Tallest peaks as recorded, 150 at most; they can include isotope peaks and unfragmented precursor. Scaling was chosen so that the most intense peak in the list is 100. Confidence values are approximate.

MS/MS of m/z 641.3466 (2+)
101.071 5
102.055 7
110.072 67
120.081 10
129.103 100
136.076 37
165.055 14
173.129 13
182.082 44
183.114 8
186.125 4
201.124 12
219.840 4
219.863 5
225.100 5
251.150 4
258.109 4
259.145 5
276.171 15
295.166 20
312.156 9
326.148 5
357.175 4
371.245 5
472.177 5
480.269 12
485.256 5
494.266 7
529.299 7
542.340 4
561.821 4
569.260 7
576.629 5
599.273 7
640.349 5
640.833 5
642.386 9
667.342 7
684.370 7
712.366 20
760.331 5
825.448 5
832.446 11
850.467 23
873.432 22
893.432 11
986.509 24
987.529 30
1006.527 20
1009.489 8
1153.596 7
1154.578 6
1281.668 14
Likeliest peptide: KFISSVTSHIY 99%
Formula: C60H92N14O17; Monoisotopic mass: 1280.6765 Da; Precursor error: +1.7 ppm; Bonds covered: 6 of 10; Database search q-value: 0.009; Observed mass: 1280.679 Da
Ion assignments: 110.072 = H immonium, 182.082 = y1, 136.076 = Y immonium, 987.529 = b9, 850.467 = b8, 295.166 = y2, 1006.527 = y9, 276.171 = b2, 173.129 = internal-IS-CO, 201.124 = internal-IS, 893.432 = y8, 120.081 = F immonium, 183.114 = internal-IS-H2O, 1153.596 = y10, 494.266 = b9(2+), 326.148 = internal-TSH, 225.100 = internal-SH, 485.256 = b9-H2O(2+), 371.245 = b3-H2O, 259.145 = b2-NH3, 251.150 = internal-HI

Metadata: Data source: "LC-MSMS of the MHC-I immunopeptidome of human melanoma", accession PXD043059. The material is from Homo sapiens. Recorded for this sample: extract: MHC class I immunoprecipitated peptides. Protease treatment was omitted before the peptides were measured. What were the spectra measured on? orbitrap.